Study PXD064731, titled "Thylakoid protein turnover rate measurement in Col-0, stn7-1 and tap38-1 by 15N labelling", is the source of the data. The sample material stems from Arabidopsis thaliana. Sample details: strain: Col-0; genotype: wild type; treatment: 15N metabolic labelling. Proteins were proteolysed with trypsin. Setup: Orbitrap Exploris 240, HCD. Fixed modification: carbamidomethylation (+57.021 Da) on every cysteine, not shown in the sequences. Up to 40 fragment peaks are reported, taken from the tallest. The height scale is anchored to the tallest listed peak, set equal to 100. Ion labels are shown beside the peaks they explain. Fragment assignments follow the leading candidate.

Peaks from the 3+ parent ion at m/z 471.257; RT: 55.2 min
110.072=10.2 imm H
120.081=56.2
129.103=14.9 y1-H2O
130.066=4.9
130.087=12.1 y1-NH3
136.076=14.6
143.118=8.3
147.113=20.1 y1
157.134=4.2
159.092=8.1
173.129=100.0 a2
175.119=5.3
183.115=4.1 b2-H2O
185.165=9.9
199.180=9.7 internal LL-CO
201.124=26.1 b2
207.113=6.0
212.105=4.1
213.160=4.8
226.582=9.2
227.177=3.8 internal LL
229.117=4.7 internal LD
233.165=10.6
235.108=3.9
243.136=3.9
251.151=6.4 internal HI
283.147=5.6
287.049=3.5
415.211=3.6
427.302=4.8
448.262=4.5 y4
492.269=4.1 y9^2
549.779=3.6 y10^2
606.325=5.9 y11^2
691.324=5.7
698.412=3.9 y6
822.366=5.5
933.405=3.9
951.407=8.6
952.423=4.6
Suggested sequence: SLLDGVEHIAMVK
Chance of being right: 99%
Modified residues: none
Theoretical neutral mass: 1410.7541 Da
Share of listed intensity explained: 54%
Order taken from the database: S1-L2, G5-E7, H8-I9, A10-V12